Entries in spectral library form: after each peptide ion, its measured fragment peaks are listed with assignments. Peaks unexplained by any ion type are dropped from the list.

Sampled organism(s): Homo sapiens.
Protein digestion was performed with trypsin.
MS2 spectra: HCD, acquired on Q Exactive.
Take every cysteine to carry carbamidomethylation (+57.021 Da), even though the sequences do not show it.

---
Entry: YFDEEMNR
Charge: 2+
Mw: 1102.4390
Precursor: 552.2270
moz: [102.056, 112.087, 120.081, 136.076, 158.093, 175.120, 245.076, 263.101, 272.136, 283.145, 289.163, 311.139, 374.122, 403.177, 420.203, 426.165, 531.236, 549.247, 660.279, 678.288, 775.303, 776.289, 793.316, 940.385]
int: [1, 1, 34, 100, 1, 8, 3, 1, 4, 50, 3, 4, 4, 3, 11, 3, 1, 12, 3, 25, 3, 5, 68, 20]
assignment: ["imm(E)", "imm(R-NH3)", "imm(F)", "imm(Y)", "y1-NH3", "y1", "int(DE)", "int(FD)", "y2-NH3", "a2", "y2", "b2", "int(DEE)", "y3-NH3", "y3", "b3", "y4-H2O", "y4", "y5-H2O", "y5", "y6-H2O", "y6-NH3", "y6", "y7"]
Reliability: high, 99%

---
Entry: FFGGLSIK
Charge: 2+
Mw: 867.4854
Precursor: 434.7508
moz: [120.081, 129.103, 130.087, 147.114, 201.124, 260.197, 267.150, 315.166, 347.231, 574.358, 721.426]
int: [100, 2, 2, 2, 3, 3, 11, 6, 3, 15, 3]
assignment: ["imm(F)", "y1-H2O", "y1-NH3", "y1", "int(LS)", "y2", "a2", "int(GGLS)", "y3", "y6", "y7"]
Reliability: high, 99%